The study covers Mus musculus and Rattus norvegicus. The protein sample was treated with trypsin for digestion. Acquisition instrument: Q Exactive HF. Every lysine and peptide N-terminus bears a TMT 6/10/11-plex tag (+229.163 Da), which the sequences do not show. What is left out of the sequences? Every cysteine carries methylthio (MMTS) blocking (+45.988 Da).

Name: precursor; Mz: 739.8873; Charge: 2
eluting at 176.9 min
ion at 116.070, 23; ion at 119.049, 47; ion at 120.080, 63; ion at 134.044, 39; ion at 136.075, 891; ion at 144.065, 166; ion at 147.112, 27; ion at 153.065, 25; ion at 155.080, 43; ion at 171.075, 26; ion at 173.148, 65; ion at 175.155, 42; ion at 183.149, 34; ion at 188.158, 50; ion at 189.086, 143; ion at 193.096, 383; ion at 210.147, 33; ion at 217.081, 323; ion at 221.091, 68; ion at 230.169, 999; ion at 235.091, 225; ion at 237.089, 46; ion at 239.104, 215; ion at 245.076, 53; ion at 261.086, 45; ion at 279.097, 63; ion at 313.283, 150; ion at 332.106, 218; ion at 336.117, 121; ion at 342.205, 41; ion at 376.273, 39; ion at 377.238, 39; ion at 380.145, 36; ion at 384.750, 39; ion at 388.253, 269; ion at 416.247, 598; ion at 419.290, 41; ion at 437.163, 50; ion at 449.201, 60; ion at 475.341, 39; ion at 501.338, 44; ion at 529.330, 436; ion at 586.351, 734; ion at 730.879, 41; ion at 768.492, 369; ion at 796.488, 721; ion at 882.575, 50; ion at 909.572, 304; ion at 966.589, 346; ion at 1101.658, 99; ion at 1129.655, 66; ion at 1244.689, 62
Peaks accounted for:
mz,ion
134.044,y1
235.091,y2
416.247,b1
529.330,b2
586.351,b3
796.488,b5
909.572,b6
966.589,b7
1129.655,b8
1244.689,b9
217.081,y2-H2O
332.106,y3-H2O
388.253,a1
501.338,a2
768.492,a5
1101.658,a8
730.879,precursor-H2O++
155.080,int(GP)
193.096,int(GY-CO)
221.091,int(GY)
279.097,int(YD)
336.117,int(GYD)
380.145,int(YDT)
437.163,int(GYDT)
449.201,int(LGYD)
136.075,Imm-Y
230.169,whole tag
Sequence: WLGPILGYDTD, firm
Chemical formula: C67[13C]4H104N13[15N]O20
Measured neutral mass: 1477.760 Da